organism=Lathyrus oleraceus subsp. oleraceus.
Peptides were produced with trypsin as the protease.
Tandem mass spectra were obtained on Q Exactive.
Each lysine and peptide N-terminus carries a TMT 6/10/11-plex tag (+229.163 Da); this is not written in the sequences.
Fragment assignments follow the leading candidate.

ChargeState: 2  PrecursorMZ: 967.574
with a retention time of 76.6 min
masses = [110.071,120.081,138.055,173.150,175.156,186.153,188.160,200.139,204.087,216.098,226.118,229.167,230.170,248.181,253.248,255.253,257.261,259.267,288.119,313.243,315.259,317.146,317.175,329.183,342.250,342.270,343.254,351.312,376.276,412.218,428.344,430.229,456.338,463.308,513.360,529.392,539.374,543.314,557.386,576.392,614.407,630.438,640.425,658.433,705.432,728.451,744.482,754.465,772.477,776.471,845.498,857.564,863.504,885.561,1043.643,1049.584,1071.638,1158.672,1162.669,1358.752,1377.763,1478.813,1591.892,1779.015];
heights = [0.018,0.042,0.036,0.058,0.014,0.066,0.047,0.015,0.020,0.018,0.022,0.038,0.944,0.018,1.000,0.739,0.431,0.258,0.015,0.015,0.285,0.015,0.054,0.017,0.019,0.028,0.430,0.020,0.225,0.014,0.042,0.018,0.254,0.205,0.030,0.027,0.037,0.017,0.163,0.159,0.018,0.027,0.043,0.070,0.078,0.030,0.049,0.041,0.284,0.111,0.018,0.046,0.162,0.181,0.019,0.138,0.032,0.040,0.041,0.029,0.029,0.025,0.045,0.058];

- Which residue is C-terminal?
  K, that is, lysine.

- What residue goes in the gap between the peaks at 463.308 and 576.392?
  For a gap of 113.084, the match is leucine or isoleucine (L/I), with residue mass 113.084.

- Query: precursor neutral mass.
  1933.133 Da, from (m/z − 1.00728) × 2.

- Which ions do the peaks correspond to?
  - y1, 376.276
- y2, 463.308
- y3, 576.392
- y4, 705.432
- y5, 776.471
- y6, 863.504
- y7, 1049.584
- y8, 1162.669
- y10, 1377.763
- y11, 1478.813
- y12, 1591.892
- b1, 343.254
- b2, 456.338
- b3, 557.386
- b4, 658.433
- b5, 772.477
- b6, 885.561
- b7, 1071.638
- b8, 1158.672
- b10, 1358.752
- y6-H2O, 845.498
- b3-H2O, 539.374
- b4-H2O, 640.425
- b5-H2O, 754.465
- a1, 315.259
- a2, 428.344
- a3, 529.392
- a4, 630.438
- a5, 744.482
- a6, 857.564
- a7, 1043.643
- int TN, 216.098
- int SAE, 288.119
- int TTN, 317.146
- int TNL, 329.183
- int LTTN, 430.229
- intact tag, 230.170

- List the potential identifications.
    ILTTNLWSAELSK, 0.99

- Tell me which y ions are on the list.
  y1, y2, y3, y4, y5, y6, y7, y8, y10, y11 and y12.